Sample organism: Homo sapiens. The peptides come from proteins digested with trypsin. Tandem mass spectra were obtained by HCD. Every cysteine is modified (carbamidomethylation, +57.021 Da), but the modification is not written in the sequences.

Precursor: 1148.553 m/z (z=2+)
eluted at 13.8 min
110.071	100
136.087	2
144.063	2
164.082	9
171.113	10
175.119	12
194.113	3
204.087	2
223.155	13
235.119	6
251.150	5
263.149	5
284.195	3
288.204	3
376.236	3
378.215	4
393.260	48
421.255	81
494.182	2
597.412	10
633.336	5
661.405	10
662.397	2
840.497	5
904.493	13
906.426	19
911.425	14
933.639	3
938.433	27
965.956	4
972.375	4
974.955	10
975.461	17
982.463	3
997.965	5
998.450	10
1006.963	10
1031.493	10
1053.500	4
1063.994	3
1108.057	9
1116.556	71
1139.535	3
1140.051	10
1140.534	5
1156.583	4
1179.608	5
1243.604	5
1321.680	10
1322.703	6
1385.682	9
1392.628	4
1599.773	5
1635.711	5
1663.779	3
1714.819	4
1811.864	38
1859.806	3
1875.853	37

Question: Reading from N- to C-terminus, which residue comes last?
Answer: Arginine, written R.

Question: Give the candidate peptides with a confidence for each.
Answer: AVIHPDYDAASHDQDIM[Oxidation]LLR (99%)

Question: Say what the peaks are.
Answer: 175.119 y1 +R; 288.204 y2 +L; 661.405 y5 +IM[Oxidation]L; 904.493 y7 +QD; 1156.583 y9 +HD; 1243.604 y10 +S; 1385.682 y12 +AA; 1663.779 y14 +YD; 1875.853 y16 +PD; 938.433 y16++; 1006.963 y17++ +H; 171.113 b2 +AV; 284.195 b3 +I; 421.255 b4 +H; 633.336 b6 +PD; 911.425 b8 +YD; 982.463 b9 +A; 1053.500 b10 +A; 1140.534 b11 +S; 1392.628 b13 +HD; 1635.711 b15 +QD; 597.412 y5-CH4SO; 840.497 y7-CH4SO; 1179.608 y10-CH4SO; 1321.680 y12-CH4SO; 1599.773 y14-CH4SO; 1811.864 y16-CH4SO; 906.426 y16-CH4SO++; 974.955 y17-CH4SO++; 997.965 y17-H2O++; 998.450 y17-NH3++; 393.260 a4; 1116.556 precursor-CH4SO++; 1140.051 precursor-NH3++; 223.155 internal IH-CO; 235.119 internal HP; 251.150 internal IH; 110.071 imm(H); 975.461 y17-CH4SO++ isotope

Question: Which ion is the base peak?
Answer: The peak at m/z 110.071 comes from imm(H), that is, the immonium ion of histidine.